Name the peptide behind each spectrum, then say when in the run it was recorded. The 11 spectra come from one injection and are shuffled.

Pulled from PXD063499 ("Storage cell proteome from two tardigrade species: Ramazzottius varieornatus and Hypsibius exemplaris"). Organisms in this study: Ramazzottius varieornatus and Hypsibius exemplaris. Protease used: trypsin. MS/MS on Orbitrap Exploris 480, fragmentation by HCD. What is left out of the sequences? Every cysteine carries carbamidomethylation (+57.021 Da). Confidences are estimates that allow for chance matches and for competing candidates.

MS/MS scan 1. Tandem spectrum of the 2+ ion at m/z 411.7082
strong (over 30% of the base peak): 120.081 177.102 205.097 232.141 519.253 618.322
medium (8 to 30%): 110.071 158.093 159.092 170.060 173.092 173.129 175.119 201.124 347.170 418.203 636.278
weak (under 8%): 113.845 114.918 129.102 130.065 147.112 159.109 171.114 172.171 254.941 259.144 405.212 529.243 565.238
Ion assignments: y1 (175.119); y2 (232.141); y3 (347.170); y4 (418.203); y5 (519.253); y6 (618.322); b2 (205.097); b4 (405.212); y1-NH3 (158.093); a2 (177.102); int(TA) (173.092); int(VT-CO) (173.129); int(VT) (201.124); F immonium (120.081)
Interpretation: GFVTADGR
Posterior probability: 0.99
tR = 35.6 min

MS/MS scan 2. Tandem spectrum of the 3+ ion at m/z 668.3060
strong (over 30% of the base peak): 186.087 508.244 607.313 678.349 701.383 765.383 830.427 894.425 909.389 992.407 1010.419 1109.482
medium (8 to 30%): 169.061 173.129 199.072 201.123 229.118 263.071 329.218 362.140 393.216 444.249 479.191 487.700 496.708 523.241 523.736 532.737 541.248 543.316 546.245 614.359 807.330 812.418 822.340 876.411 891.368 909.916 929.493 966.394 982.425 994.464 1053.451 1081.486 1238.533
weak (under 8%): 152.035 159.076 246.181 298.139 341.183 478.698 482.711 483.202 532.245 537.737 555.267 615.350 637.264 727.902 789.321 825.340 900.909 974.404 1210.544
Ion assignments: y2 (246.181); y3 (393.216); y4 (508.244); y5 (607.313); y6 (678.349); y7 (765.383); y8 (894.425); b2 (186.087); b7 (822.340); b9 (1010.419); b10 (1109.482); b11 (1238.533); y3-CH4SO (329.218); y4-CH4SO (444.249); y5-CH4SO (543.316); y7-CH4SO (701.383); y8-CH4SO (830.427); y8-H2O (876.411); y9-CH4SO (929.493); y16-NH3++ (900.909); b2-NH3 (169.061); b8-H2O (891.368); b9-H2O (992.407); b9-H2O++ (496.708); b10-H2O++ (546.245); a9 (982.425); a10 (1081.486); int(SA) (159.076); int(TV-CO) (173.129); int(TV) (201.123); int(VE) (229.118); int(DM(ox)) (263.071); int(VDM(ox)) (362.140)
Interpretation: GQSYRDDSTVESAVDM(ox)VK
Posterior probability: 0.99
tR = 59.3 min

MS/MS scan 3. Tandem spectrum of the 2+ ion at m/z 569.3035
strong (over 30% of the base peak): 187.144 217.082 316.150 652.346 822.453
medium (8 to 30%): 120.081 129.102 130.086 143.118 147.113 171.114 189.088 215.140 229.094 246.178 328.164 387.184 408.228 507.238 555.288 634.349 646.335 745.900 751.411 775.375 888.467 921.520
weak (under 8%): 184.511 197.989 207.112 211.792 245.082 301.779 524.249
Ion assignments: y1 (147.113); y4 (408.228); y5 (555.288); y6 (652.346); y7 (751.411); y8 (822.453); y9 (921.520); b2 (217.082); b3 (316.150); b4 (387.184); y1-H2O (129.102); y1-NH3 (130.086); a2 (189.088); int(VA-CO) (143.118); int(VA) (171.114); F immonium (120.081)
Interpretation: TDVAVPFGGFK
Posterior probability: 0.99
tR = 83.4 min

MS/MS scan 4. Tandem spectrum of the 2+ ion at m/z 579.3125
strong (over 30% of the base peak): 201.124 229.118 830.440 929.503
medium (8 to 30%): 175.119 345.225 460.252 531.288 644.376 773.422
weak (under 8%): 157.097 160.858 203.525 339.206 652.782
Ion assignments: y1 (175.119); y3 (345.225); y4 (460.252); y5 (531.288); y6 (644.376); y7 (773.422); y8 (830.440); y9 (929.503); b2 (229.118); a2 (201.124); int(VG) (157.097)
Interpretation: DLVGELADAVR
Posterior probability: 0.99
tR = 107.3 min

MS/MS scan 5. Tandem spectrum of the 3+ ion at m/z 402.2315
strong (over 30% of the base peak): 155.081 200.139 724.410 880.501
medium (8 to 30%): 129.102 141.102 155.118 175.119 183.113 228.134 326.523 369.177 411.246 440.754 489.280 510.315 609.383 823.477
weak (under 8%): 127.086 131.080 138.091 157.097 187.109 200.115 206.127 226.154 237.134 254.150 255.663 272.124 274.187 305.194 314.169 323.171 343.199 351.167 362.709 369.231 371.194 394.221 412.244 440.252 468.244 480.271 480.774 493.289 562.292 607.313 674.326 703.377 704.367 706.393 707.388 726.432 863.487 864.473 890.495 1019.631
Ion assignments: y1 (175.119); y2 (274.187); y3 (411.246); y3++ (206.127); y4 (510.315); y4++ (255.663); y5 (609.383); y5++ (305.194); y6 (724.410); y6++ (362.709); y7 (823.477); y7++ (412.244); y8 (880.501); y8++ (440.754); y9++ (489.280); y9+++ (326.523); b2 (228.134); y3-NH3 (394.221); y4-NH3 (493.289); y6-H2O (706.393); y6-NH3 (707.388); y9-H2O++ (480.271); a2 (200.139); int(PG-CO) (127.086); int(GV-CO) (129.102); int(PG) (155.081); int(GV) (157.097); int(VH) (237.134); int(PGV) (254.150); int(GVD) (272.124); int(VDV) (314.169); int(PGVD) (369.177); int(GVDV) (371.194); int(PGVDV) (468.244); y9-H2O++ isotope (480.774)
Interpretation: NIPGVDVVHVR
Posterior probability: 0.99
tR = 58.7 min

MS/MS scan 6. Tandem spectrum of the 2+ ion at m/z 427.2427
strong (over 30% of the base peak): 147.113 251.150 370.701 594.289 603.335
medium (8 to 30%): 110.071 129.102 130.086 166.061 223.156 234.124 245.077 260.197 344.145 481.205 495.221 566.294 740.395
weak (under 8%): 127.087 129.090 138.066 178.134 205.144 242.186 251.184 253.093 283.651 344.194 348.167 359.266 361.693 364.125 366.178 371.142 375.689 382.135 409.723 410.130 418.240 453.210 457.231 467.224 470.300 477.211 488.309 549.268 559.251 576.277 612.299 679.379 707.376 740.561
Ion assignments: y1 (147.113); y2 (260.197); y3 (359.266); y4 (488.309); y5 (603.335); y6 (740.395); y6++ (370.701); b2 (251.150); b3 (366.178); b4 (495.221); b5 (594.289); b6 (707.376); y1-H2O (129.102); y1-NH3 (130.086); y2-H2O (242.186); y4-H2O (470.300); y6-H2O++ (361.693); b3-H2O (348.167); b4-H2O (477.211); b5-H2O (576.277); a2 (223.156); a4 (467.224); a5 (566.294); a6 (679.379); precursor-H2O++ (418.240); int(DE) (245.077); int(HD) (253.093); int(DEV) (344.145); int(HDE-H2O) (364.125); int(HDE) (382.135); int(DEVL) (457.231); int(HDEV) (481.205); H immonium (110.071)
Interpretation: LHDEVLK
Posterior probability: 0.99
tR = 24.1 min

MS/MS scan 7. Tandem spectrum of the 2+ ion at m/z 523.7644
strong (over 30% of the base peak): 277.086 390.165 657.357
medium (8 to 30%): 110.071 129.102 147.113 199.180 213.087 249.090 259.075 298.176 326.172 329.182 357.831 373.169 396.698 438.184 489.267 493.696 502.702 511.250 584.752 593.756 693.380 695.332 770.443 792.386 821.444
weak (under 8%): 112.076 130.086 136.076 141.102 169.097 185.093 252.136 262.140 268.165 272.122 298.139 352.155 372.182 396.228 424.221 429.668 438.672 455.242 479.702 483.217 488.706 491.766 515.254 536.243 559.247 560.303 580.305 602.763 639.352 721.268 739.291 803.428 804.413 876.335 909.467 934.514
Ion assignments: y1 (147.113); y2 (262.140); y4 (489.267); y5 (560.303); y6 (657.357); y6++ (329.182); y7 (770.443); b2 (277.086); y1-H2O (129.102); y1-NH3 (130.086); y3-NH3 (373.169); y6-H2O (639.352); b2-CH4SO (213.087); b2-H2O (259.075); b3-CH4SO (326.172); a2 (249.090); precursor-CH4SO++ (491.766); precursor-NH3++ (515.254); int(PA-CO) (141.102); int(PA) (169.097); int(PAV) (268.165); int(PAVQ) (396.228); int(PAVQD) (511.250)
Interpretation: M(ox)ELPAVQDK
Posterior probability: 0.99
tR = 39.3 min

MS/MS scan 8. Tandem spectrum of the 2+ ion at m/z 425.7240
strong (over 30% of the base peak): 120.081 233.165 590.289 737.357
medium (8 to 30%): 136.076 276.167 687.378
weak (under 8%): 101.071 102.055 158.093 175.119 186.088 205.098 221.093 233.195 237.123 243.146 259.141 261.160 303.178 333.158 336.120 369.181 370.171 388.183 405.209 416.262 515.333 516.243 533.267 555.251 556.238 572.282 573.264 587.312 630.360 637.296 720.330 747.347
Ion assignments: y1 (175.119); y2 (276.167); y3 (405.209); y4 (533.267); y5 (590.289); y6 (737.357); y6++ (369.181); b2 (261.160); y1-NH3 (158.093); y2-NH3 (259.141); y3-NH3 (388.183); y4-NH3 (516.243); y5-H2O (572.282); y5-NH3 (573.264); y6-NH3 (720.330); b2-H2O (243.146); a2 (233.165); int(GQ) (186.088); int(FG) (205.098); int(FGQ) (333.158); Q immonium (101.071); E immonium (102.055); F immonium (120.081)
Interpretation: IFGQETR
Posterior probability: 0.99
tR = 36.6 min

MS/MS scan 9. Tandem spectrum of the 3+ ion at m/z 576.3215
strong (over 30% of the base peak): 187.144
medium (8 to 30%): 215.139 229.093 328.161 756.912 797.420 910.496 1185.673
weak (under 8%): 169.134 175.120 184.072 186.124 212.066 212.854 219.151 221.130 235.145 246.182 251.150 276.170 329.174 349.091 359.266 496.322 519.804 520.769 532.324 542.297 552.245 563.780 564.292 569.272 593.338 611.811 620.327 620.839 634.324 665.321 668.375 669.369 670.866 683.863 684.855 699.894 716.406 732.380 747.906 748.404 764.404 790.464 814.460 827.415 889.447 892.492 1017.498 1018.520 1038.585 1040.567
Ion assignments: y2 (246.182); y3 (359.266); y4 (496.322); y6 (668.375); y7 (797.420); y8 (910.496); y9 (1038.585); y9++ (519.804); y10 (1185.673); y10++ (593.338); y12++ (699.894); y13++ (756.912); b2 (215.139); b5 (542.297); b12++ (684.855); y8-H2O (892.492); y13-H2O++ (747.906); y13-NH3++ (748.404); b13-H2O++ (732.380); a2 (187.144); int(NN) (229.093); int(HL) (251.150); int(FK) (276.170); int(NNV) (328.161)
Interpretation: TINNVFKLEGDHLVK
Posterior probability: 0.99
tR = 68.8 min

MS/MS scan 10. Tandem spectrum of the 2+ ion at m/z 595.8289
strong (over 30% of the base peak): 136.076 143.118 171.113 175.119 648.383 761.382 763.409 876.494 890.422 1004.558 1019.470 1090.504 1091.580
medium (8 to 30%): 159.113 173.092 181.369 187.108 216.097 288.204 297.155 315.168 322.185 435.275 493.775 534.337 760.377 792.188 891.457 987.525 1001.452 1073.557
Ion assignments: y1 (175.119); y2 (288.204); y3 (435.275); y4 (534.337); y5 (648.383); y6 (763.409); y7 (876.494); y8 (1004.558); y9 (1091.580); b2 (187.108); b3 (315.168); y8-NH3 (987.525); y8-H2O++ (493.775); b3-H2O (297.155); a2 (159.113); int(SQ) (216.097)
Interpretation: VSQLDNVFIR
Posterior probability: 0.99
tR = 78.2 min

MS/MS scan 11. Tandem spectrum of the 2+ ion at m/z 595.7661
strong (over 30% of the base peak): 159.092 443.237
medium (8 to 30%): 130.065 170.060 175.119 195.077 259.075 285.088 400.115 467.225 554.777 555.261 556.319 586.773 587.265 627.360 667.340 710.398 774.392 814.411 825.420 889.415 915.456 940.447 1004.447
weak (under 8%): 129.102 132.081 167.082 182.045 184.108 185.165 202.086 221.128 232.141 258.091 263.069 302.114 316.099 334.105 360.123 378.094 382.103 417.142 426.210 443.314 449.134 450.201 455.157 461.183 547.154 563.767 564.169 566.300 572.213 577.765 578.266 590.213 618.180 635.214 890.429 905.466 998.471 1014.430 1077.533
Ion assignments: y1 (175.119); y2 (232.141); y4 (443.237); y5 (556.319); y6 (627.360); y7 (774.392); y8 (889.415); y9 (1004.447); b2 (302.114); b3 (417.142); b4 (564.169); b5 (635.214); y4-NH3 (426.210); y7-CH4SO (710.398); y8-CH4SO (825.420); y9-CH4SO (940.447); precursor-CH4SO++ (563.767); int(DM(ox)) (263.069); int(DM(ox)A) (334.105); int(DDM(ox)A) (449.134); W immonium (159.092)
Interpretation: WDDM(ox)ALPNGR
Posterior probability: 0.99
tR = 56.5 min